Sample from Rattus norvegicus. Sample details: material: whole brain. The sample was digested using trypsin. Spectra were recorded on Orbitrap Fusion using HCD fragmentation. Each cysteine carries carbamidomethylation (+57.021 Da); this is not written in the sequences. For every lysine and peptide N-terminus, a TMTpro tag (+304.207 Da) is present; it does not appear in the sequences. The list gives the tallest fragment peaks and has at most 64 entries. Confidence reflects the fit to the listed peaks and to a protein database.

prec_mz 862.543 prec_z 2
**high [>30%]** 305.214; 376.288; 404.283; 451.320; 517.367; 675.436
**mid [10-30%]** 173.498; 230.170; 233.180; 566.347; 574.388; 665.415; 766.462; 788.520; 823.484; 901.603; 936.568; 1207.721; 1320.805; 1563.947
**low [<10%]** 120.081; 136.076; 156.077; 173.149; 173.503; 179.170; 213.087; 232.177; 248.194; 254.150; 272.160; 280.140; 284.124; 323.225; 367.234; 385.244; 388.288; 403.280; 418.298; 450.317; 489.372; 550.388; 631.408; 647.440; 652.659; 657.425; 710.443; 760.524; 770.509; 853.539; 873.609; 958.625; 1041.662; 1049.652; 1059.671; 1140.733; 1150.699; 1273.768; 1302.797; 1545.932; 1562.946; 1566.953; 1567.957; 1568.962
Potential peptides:
1. VIGTLLGTVDK, 99%
PTMs: only the fixed ones
Formula: C66[13C]14H140N14[15N]4O22
Cleavages seen: 10 of 10
Observed mass: 1723.071 Da
Residues whose order the peaks leave open: none
Marked peaks: 451.320: y1, 566.347: y2, 665.415: y3, 766.462: y4, 823.484: y5, 936.568: y6, 1049.652: y7, 1150.699: y8, 1207.721: y9, 1320.805: y10, 404.283: b1, 517.367: b2, 574.388: b3, 675.436: b4, 788.520: b5, 901.603: b6, 958.625: b7, 1059.671: b8, 1273.768: b10, 1302.797: y10-H2O, 657.425: b4-H2O, 770.509: b5-H2O, 1041.662: b8-H2O, 1140.733: b9-H2O, 376.288: a1, 489.372: a2, 647.440: a4, 760.524: a5, 873.609: a6, 853.539: precursor-H2O++, 254.150: internal IGT-H2O, 272.160: internal IGT, 385.244: internal IGTL, 305.214: intact tag